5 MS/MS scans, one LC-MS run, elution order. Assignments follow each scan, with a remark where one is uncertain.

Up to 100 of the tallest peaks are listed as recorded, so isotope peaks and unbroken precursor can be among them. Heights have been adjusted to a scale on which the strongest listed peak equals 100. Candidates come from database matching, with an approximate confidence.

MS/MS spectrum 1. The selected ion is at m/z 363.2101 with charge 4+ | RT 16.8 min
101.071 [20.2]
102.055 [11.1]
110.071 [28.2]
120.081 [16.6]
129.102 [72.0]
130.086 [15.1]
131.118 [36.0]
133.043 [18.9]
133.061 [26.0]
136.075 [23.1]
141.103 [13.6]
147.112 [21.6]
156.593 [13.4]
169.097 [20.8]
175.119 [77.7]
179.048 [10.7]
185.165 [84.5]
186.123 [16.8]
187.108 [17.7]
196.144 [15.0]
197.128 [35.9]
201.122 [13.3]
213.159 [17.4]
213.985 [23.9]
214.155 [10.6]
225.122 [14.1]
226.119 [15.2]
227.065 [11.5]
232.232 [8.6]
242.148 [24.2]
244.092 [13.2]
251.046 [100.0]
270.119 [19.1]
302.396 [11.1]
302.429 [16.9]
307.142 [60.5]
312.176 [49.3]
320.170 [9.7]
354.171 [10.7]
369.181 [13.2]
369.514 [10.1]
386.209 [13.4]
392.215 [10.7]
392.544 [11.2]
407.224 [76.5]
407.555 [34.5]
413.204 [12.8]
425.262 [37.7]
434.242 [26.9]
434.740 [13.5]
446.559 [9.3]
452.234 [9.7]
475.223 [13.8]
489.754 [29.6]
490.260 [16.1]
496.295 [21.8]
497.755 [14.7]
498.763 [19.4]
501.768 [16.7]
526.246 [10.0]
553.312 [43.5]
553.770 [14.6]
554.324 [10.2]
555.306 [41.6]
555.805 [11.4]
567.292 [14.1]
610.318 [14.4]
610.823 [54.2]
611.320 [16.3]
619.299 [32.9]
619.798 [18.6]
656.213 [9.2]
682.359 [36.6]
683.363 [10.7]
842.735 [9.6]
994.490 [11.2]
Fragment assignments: 175.12 -> y1 +R, 312.18 -> y2 +H, 156.59 -> y2^2, 425.26 -> y3 +I, 496.30 -> y4 +A, 553.31 -> y5 +G, 682.36 -> y6 +E, 434.24 -> y7^2 +K(cam), 498.76 -> y8^2 +E, 555.31 -> y9^2 +I, 213.16 -> b2 +VL, 489.75 -> y8-H2O^2, 610.82 -> y10-NH3^2, 185.17 -> a2, 242.15 -> int. GAI, 101.07 -> imm(Q), 102.06 -> imm(E), 110.07 -> imm(H), 434.74 -> y7^2+i, 490.26 -> y8-H2O^2+i, 555.81 -> y9^2+i, 611.32 -> y10-NH3^2+i, 683.36 -> y6+i
Peptide call: VLQIEK(cam)EGAIHR
Match confidence: moderate, 75%

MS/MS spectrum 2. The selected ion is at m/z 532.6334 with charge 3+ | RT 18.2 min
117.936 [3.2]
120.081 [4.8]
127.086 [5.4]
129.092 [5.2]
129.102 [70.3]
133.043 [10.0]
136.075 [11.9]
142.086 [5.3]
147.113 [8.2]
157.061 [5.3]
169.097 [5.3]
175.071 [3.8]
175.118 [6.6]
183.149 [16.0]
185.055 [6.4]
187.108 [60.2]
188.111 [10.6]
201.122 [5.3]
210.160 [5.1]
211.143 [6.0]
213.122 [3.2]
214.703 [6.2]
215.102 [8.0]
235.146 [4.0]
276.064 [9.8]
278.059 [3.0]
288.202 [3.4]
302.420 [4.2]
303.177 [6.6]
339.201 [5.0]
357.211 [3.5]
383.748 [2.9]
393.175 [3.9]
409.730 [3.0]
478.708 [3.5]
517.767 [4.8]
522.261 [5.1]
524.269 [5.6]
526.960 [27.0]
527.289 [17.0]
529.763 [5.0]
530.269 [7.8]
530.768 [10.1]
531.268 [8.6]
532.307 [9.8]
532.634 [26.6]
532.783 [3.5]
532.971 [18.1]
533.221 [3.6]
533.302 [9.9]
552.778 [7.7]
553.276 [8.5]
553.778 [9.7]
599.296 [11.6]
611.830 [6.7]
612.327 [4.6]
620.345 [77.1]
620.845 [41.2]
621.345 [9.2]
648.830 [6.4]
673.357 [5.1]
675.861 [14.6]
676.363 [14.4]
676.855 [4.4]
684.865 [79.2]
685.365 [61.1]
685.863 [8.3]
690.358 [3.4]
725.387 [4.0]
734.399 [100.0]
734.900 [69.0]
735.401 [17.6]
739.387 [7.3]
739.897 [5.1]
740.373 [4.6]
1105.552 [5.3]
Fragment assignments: nothing assigned
Peptide call: not identified

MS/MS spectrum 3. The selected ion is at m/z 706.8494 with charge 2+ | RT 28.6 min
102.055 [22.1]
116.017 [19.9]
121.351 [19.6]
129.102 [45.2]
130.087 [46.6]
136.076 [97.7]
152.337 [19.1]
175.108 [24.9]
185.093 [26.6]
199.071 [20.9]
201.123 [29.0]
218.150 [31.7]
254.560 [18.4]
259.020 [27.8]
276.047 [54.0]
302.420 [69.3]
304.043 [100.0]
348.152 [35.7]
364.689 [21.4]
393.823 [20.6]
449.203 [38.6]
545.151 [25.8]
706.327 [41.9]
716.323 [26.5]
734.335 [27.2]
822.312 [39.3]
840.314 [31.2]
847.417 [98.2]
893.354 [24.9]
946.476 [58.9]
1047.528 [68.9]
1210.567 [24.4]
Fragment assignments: 734.34 -> y6, 847.42 -> y7 +L, 946.48 -> y8 +V, 1047.53 -> y9 +T, 129.10 -> y1-H2O, 130.09 -> y1-NH3, 716.32 -> y6-H2O, 185.09 -> b2-H2O, 348.15 -> b3-H2O, 449.20 -> b4-H2O, 175.11 -> a2, 201.12 -> int. TV, 102.06 -> imm(E), 136.08 -> imm(Y)
Peptide call: TTYTVLQNEDTK
Match confidence: strong, 90%
Explained intensity: 51%
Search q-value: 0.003
Residues whose order the peaks leave open: T1-Y3, Q7-K12

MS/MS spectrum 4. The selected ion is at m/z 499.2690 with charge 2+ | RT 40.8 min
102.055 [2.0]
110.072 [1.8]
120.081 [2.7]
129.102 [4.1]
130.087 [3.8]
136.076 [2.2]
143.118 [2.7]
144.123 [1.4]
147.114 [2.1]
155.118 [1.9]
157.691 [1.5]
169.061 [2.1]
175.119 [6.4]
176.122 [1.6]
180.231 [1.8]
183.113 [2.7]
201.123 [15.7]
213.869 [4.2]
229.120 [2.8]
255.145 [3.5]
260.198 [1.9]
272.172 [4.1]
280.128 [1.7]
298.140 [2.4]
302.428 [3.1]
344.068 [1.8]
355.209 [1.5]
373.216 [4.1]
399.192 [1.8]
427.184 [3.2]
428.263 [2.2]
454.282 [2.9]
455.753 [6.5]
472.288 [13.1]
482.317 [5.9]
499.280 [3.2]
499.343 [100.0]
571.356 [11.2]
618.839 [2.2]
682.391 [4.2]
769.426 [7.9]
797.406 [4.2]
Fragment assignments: 175.12 -> y1 +R, 272.17 -> y2 +P, 373.22 -> y3 +T, 472.29 -> y4 +V, 571.36 -> y5 +V, 682.39 -> y6 +E(-h2o), 769.43 -> y7 +S, 229.12 -> b2 +DI, 427.18 -> b4 +SE(-h2o), 255.15 -> y2-NH3, 355.21 -> y3-H2O, 454.28 -> y4-H2O, 298.14 -> b3-H2O, 201.12 -> a2, 176.12 -> y1+i
Peptide call: DISE(-h2o)VVTPR
Match confidence: weak, 50%
Competing matches: DIS(-h2o)EVVTPR, weak, 40%

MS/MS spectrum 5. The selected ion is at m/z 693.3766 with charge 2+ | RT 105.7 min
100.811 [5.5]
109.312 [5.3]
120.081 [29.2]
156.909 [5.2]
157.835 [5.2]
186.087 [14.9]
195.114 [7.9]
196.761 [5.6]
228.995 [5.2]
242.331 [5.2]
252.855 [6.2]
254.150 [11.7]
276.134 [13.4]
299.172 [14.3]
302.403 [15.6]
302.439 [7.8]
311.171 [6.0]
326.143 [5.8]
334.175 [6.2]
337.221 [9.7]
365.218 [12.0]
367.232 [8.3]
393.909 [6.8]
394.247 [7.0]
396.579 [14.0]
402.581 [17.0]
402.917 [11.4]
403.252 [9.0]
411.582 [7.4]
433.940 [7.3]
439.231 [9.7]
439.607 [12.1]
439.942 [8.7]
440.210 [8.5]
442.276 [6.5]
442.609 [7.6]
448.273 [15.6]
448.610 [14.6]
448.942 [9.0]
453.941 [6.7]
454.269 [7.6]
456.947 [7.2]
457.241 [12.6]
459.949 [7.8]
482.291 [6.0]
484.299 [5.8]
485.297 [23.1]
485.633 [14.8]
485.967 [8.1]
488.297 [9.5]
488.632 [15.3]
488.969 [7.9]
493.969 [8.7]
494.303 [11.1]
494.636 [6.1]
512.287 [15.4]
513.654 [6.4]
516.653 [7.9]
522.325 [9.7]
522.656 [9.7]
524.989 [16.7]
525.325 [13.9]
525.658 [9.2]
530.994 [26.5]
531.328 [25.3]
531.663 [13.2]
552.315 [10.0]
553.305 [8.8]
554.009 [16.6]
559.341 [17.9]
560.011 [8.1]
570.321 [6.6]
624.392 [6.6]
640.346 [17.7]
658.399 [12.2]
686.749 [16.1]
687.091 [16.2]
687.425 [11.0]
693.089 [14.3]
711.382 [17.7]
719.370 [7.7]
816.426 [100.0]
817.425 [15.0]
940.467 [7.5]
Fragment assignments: 719.37 -> y7, 816.43 -> y8 +P, 186.09 -> b2 +NA, 299.17 -> b3 +L, 457.24 -> b5 +TG, 570.32 -> b6 +L, 439.23 -> b5-H2O, 440.21 -> b5-NH3, 552.32 -> b6-H2O, 553.31 -> b6-NH3, 365.22 -> int. GLPP, 512.29 -> int. PPGLF, 640.35 -> int. PPGLFQ, 120.08 -> imm(F), 817.43 -> y8+i
Peptide call: NALTGLPPGLFQAS
Match confidence: moderate, 75%

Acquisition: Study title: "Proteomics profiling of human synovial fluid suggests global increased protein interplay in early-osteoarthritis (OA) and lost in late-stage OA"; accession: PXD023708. The sample was sourced from Homo sapiens. Hyaluronidase treatment, MARS Hu7 depletion, reduction/alkylation, ethanol precipitation, trypsin digestion, 30 kDa filter and C18 cleanup, iRT spike-in; EASY-nLC 1000 nano C18 125 min gradient on Q Exactive HF-X, DIA and DDA. Recorded for this sample: material: synovial fluid; clinical group: knee osteoarthritis. Protease: trypsin. Fragmentation was carried out by HCD, with Q Exactive HF-X as the instrument.